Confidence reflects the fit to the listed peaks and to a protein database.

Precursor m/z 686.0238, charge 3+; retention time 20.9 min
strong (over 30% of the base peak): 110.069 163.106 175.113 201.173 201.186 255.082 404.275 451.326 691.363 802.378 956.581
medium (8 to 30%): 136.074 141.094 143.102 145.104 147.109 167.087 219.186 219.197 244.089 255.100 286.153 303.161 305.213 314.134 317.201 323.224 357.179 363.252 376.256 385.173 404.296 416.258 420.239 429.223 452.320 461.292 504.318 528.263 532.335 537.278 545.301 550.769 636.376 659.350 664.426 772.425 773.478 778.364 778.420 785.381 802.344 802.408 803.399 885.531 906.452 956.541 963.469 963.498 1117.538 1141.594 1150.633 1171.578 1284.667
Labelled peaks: y3 +LQR (416.258); y4 +E (545.301); y5 +N (659.350); y6 +L (772.425); y7 +I (885.531); y8 +A (956.541); y10 +GH (1150.633); b1 +(itraq8)-V (404.275); b4 +GDD (691.363); b6 +SQ (906.452); b7 +G (963.469); b8^2 +H (550.769); b9 +A (1171.578); b10 +I (1284.667); y2-NH3 (286.153); int. LNE (357.179); imm(H) (110.069); cleaved tag (305.213)
Ranked matches:
1. (itraq8)-VGDDSQGHAILNELQR	99%
Modified residues: an iTRAQ 8-plex tag on the N-terminus; Molecular formula: C79[13C]7H142N27[15N]O30; Monoisotopic mass: 2055.0652 Da; Bond coverage: 10 of 15; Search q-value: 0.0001; Neutral mass: 2055.050 Da; Residues the ladder does not order: G2-D4, S5-Q6, L14-R16

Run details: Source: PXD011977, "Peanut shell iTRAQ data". The sample was prepared from Arachis hypogaea. Experimental condition: run type: fraction series; material: shell; extract: high-pH reversed-phase peptide fraction; itraq channels: mixed treatment conditions. Proteins were proteolysed with trypsin. The mass spectrometer was TripleTOF 5600.